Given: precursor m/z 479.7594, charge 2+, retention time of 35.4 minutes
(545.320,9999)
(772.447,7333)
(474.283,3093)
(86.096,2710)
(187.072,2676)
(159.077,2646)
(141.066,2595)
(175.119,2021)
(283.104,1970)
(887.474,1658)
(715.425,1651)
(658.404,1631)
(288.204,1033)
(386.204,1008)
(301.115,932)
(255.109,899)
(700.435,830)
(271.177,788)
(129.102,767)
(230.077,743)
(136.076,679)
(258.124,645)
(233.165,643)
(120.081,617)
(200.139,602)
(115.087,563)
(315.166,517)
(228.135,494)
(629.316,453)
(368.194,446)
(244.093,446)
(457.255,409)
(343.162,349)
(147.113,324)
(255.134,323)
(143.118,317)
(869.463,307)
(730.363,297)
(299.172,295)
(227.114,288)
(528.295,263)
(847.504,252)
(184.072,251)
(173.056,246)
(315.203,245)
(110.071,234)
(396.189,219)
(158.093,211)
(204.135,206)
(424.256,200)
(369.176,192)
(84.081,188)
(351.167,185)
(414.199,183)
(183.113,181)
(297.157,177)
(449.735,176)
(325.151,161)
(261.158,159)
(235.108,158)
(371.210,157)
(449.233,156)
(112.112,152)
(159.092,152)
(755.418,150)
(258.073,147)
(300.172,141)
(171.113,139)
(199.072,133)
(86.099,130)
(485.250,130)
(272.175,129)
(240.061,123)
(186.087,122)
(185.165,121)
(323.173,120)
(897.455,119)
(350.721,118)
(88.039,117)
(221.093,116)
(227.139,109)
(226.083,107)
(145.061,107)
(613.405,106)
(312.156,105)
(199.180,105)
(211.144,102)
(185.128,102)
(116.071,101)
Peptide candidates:
- AN(deam)GGIAWIR: 0.99
Elemental formula: C43H67N13O12; Error: +1.1 ppm; Intensity explained: 74%; Bond coverage: 8 of 8; Neutral mass: 957.504 Da; Order not shown by the fragments: none
Peaks accounted for:
y1: 175.12
y2: 288.20
y3: 474.28
y4: 545.32
y5: 658.40
y6: 715.43
y7: 772.45
y8: 887.47
b2: 187.07
b3: 244.09
b4: 301.12
b5: 414.20
y1-NH3: 158.09
y2-NH3: 271.18
y3-NH3: 457.26
y4-NH3: 528.30
y7-NH3: 755.42
b3-H2O: 226.08
b4-H2O: 283.10
b5-H2O: 396.19
a2: 159.08
a5: 386.20
GI-CO internal: 143.12
N(deam)G-CO internal: 145.06
GI internal: 171.11
N(deam)G internal: 173.06
IA internal: 185.13
GGI internal: 228.14
N(deam)GG internal: 230.08
AW internal: 258.12
WI-CO internal: 272.18
GGIA internal: 299.17
WI internal: 300.17
N(deam)GGI internal: 343.16
IAW internal: 371.21
L/I immonium: 86.10
W immonium: 159.09

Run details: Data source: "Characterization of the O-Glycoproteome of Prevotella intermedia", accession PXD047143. Taxon: Prevotella intermedia ATCC 25611 = DSM 20706. Recorded for this sample: strain: ATCC 25611. The protease used was trypsin. Analysis was carried out on Orbitrap Fusion Lumos.